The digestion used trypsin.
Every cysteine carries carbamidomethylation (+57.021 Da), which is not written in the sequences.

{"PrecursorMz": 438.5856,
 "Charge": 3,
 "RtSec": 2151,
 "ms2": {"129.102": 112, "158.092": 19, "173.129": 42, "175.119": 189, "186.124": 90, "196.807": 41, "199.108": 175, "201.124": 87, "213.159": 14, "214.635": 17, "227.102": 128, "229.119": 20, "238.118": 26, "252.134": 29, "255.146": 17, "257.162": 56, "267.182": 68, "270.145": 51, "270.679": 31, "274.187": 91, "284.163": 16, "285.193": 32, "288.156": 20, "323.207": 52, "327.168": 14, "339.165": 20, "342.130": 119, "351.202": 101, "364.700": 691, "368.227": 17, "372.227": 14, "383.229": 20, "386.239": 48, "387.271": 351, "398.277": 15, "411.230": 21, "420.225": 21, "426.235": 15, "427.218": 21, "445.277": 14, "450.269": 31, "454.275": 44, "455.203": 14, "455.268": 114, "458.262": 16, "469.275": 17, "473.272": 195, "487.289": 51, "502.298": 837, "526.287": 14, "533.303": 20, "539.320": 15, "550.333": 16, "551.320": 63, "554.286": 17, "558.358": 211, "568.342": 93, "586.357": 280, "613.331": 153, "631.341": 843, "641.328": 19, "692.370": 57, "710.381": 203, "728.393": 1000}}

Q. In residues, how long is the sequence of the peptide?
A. Length: 12 residues.

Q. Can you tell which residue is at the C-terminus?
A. Arginine, i.e. R.

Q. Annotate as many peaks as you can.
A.
y(1)-NH3 158.092
VT-CO internal 173.129
y(1) 175.119
b(2) 186.124
PE-CO internal 199.108
VT internal 201.124
LV internal 213.159
PE internal 227.102
DL internal 229.119
y(2)-NH3 257.162
b(3)-H2O 267.182
VTS-H2O internal 270.145
y(2) 274.187
b(3) 285.193
VTS internal 288.156
PED internal 342.130
y(6) 2+ 364.700
b(4)-H2O 368.227
b(4) 386.239
y(3) 387.271
SLPE internal 427.218
a(5) 445.277
b(5) 473.272
y(4) 502.298
PEDLV internal 554.286
a(6) 558.358
b(6)-H2O 568.342
b(6) 586.357
y(5)-H2O 613.331
y(5) 631.341
y(6)-H2O 710.381
y(6) 728.393

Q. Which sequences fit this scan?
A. GKVTSLPEDLVR
Confidence in the match: 99%